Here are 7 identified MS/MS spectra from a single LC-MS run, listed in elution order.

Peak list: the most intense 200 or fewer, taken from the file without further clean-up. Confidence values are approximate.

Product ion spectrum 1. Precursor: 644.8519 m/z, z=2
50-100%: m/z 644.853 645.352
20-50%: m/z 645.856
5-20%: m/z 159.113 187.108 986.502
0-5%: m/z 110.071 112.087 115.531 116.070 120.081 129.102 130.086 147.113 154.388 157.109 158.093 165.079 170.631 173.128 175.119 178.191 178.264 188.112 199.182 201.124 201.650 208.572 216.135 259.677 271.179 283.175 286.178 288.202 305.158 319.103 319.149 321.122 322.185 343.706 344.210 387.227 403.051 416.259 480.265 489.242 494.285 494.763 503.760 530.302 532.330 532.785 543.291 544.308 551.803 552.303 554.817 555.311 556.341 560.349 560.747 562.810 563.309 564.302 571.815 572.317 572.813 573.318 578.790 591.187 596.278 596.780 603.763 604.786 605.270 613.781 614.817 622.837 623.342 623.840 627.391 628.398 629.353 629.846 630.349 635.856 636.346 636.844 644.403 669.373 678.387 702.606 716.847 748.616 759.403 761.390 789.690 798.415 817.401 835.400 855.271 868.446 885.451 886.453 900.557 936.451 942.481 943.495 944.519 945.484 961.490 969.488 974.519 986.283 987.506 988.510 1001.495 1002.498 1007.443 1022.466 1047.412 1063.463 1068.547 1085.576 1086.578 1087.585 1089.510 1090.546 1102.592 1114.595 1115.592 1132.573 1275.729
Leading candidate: SVVTSERNQLR
Chance of being right: 0.99
Other candidates: -
Mods: none
Elemental formula: C52H93N19O19
Calculated monoisotopic mass: 1287.6895 Da
Share of listed intensity explained: 82%
Bonds covered: 8 of 10
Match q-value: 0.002
Observed mass: 1287.689 Da
Labelled peaks:
y1 175.119
y2 288.202
y3 416.259
y4 530.302
y5^2 343.706
y9 1102.592
y9^2 551.803
b2 187.108
b3 286.178
b4 387.227
b7 759.403
b9 1001.495
b10 1114.595
y1-H2O 157.109
y1-NH3 158.093
y2-NH3 271.179
y5-NH3 669.373
y6-NH3 798.415
y7-NH3 885.451
y8-NH3 986.502
y9-NH3 1085.576
y9-NH3^2 543.291
a2 159.113
p-H2O^2 635.856
p-NH3^2 636.346
p^2 644.853
int(VT-CO) 173.128
int(VT) 201.124
Imm-R-NH3 112.087
b2 13C 188.112
y5^2 13C 344.210
y9^2 13C 552.303
p-NH3^2 13C 636.844
p^2 13C 645.352
p^2 13C2 645.856
y7-NH3 13C 886.453
y8-NH3 13C 987.506
y8-NH3 13C2 988.510
b9 13C 1002.498
y9-NH3 13C 1086.578
y9-NH3 13C2 1087.585
b10 13C 1115.592

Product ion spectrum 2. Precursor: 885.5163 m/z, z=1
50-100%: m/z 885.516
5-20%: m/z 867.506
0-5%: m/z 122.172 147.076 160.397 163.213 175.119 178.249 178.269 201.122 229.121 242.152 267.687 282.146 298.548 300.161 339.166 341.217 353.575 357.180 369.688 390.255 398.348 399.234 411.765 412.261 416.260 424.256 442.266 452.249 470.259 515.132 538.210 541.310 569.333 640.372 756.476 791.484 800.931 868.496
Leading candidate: EVAGIVAAR
Chance of being right: 0.99
Other candidates: -
Mods: none
Elemental formula: C38H68N12O12
Calculated monoisotopic mass: 884.5080 Da
Share of listed intensity explained: 90%
Bonds covered: 8 of 8
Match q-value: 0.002
Observed mass: 884.509 Da
Labelled peaks:
y1 175.119
y4 416.260
y8 756.476
b2 229.121
b3 300.161
b4 357.180
b5 470.259
b6 569.333
b7 640.372
y4-NH3 399.234
b4-H2O 339.166
b5-H2O 452.249
a2 201.122
a5 442.266
p-H2O 867.506
p-NH3 868.496
p 885.516
int(AGI) 242.152

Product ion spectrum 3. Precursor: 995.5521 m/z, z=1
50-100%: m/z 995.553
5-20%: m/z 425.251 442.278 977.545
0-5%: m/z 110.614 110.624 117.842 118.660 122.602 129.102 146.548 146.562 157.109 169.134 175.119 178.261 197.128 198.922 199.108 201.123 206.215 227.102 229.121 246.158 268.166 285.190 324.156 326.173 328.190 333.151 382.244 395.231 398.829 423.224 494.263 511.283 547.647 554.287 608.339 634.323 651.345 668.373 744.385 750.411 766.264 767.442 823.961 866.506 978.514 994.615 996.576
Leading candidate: EVVPEPVAR
Chance of being right: 0.99
Other candidates: -
Mods: none
Elemental formula: C44H74N12O14
Calculated monoisotopic mass: 994.5447 Da
Share of listed intensity explained: 90%
Bonds covered: 7 of 8
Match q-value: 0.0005
Observed mass: 994.545 Da
Labelled peaks:
y1 175.119
y2 246.158
y4 442.278
y6 668.373
y7 767.442
y8 866.506
b2 229.121
b3 328.190
b5 554.287
b6 651.345
b7 750.411
y1-H2O 157.109
y4-NH3 425.251
a2 201.123
p-H2O 977.545
p-NH3 978.514
p 995.553
int(VP-CO) 169.134
int(VP) 197.128
int(PE-CO) 199.108
int(PE) 227.102
int(PVA) 268.166
int(PEP) 324.156
int(VPE) 326.173
int(VPEP) 423.224
int(PEPVA) 494.263

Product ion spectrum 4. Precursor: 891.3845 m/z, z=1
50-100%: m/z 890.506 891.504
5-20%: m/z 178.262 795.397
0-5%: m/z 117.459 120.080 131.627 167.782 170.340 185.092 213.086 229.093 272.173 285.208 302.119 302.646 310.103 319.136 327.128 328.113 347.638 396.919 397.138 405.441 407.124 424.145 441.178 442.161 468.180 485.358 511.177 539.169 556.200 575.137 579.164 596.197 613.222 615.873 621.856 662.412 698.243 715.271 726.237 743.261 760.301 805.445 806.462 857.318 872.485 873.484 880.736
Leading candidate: DPDNNGFI
Chance of being right: 0.98
Other candidates: -
Mods: none
Elemental formula: C38H54N10O15
Calculated monoisotopic mass: 890.3770 Da
Share of listed intensity explained: 11%
Bonds covered: 6 of 7
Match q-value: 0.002
Observed mass: 890.377 Da
Labelled peaks:
b2 213.086
b3 328.113
b4 442.161
b5 556.200
b6 613.222
b7 760.301
b4-H2O 424.145
b5-NH3 539.169
b6-NH3 596.197
b7-NH3 743.261
a2 185.092
int(PDN) 327.128
Imm-F 120.080

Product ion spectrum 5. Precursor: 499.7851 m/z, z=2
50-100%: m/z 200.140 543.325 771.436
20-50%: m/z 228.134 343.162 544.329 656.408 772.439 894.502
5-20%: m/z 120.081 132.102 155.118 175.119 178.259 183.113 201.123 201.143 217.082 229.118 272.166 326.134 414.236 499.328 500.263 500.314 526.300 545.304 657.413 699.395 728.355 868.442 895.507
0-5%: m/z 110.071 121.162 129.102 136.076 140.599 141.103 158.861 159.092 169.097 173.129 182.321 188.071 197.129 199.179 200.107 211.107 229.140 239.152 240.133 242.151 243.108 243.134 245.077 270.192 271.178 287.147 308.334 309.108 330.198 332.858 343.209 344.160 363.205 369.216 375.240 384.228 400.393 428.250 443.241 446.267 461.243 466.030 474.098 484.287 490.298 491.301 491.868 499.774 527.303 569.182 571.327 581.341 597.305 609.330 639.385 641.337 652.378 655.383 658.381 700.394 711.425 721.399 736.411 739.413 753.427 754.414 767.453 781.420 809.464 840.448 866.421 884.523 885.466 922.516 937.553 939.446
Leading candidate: NIDLPASLR
Chance of being right: 0.99
Other candidates: -
Mods: none
Elemental formula: C43H75N13O14
Calculated monoisotopic mass: 997.5556 Da
Share of listed intensity explained: 64%
Bonds covered: 6 of 8
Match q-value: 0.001
Observed mass: 997.556 Da
Labelled peaks:
y1 175.119
y4 446.267
y5 543.325
y5^2 272.166
y6 656.408
y7 771.436
y8 884.523
b2 228.134
b3 343.162
y2-H2O 270.192
y2-NH3 271.178
y5-NH3 526.300
y6-NH3 639.385
y7-H2O 753.427
y7-NH3 754.414
b2-NH3 211.107
b3-NH3 326.134
a2 200.140
int(PA-CO) 141.103
int(PA) 169.097
int(SL-CO) 173.129
int(SL-H2O) 183.113
int(SL) 201.123
int(ID) 229.118
int(LPAS) 369.216
a2 13C 201.143
b2 13C 229.140
y5-NH3 13C 527.303
y5 13C 544.329
y6 13C 657.413
y7 13C 772.439

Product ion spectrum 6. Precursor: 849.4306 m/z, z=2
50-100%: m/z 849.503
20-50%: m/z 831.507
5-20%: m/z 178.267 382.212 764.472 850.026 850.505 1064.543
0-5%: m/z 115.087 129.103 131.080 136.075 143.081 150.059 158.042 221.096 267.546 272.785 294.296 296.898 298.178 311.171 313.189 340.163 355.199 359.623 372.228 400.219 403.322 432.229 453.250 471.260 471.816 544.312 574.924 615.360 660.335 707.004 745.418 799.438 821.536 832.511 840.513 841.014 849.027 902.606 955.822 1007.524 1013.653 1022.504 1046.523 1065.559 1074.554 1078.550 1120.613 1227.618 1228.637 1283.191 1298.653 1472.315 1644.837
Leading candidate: SALGAAYGTAKSGTGIAAM
Chance of being right: 0.90
Other candidates: -
Mods: none
Elemental formula: C72H120N20O25S
Calculated monoisotopic mass: 1696.8454 Da
Share of listed intensity explained: 18%
Bonds covered: 7 of 18
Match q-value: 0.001
Observed mass: 1696.847 Da
Labelled peaks:
y1 150.059
y2 221.096
y11 1007.524
y12 1064.543
y13 1227.618
y14 1298.653
b5 400.219
b6 471.260
b12 1078.550
y12-H2O 1046.523
b4-H2O 311.171
b5-H2O 382.212
b6-H2O 453.250
a2 131.080
a5 372.228
int(ALGA) 313.189
Imm-Y 136.075

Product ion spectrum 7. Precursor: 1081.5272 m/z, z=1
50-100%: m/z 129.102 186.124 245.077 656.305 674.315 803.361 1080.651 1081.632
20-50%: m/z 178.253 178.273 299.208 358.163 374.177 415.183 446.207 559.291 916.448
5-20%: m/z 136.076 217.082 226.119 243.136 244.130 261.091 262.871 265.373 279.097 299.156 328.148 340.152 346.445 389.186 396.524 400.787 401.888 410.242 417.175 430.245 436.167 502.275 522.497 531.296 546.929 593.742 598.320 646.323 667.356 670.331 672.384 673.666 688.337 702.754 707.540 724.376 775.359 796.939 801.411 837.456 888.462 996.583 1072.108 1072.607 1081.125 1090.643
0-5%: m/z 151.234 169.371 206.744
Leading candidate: DEIGKMELF
Chance of being right: 0.99
Other candidates: -
Mods: none
Elemental formula: C48H76N10O16S
Calculated monoisotopic mass: 1080.5161 Da
Share of listed intensity explained: 37%
Bonds covered: 6 of 8
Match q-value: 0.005
Observed mass: 1080.520 Da
Labelled peaks:
y5 667.356
y6 724.376
y7 837.456
b2 245.077
b3 358.163
b4 415.183
b6 674.315
b7 803.361
b8 916.448
b6-H2O 656.305
a2 217.082
a6 646.323
int(IGK) 299.208
int(MEL) 374.177
int(KME) 389.186
int(GKME) 446.207

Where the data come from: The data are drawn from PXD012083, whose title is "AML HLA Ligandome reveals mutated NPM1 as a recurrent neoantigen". The sample originates from Homo sapiens. Sample details: clinical group: acute myeloid leukemia; extract: HLA-bound peptides (immunoprecipitation). The peptides were measured without protease digestion. Acquired with HCD fragmentation.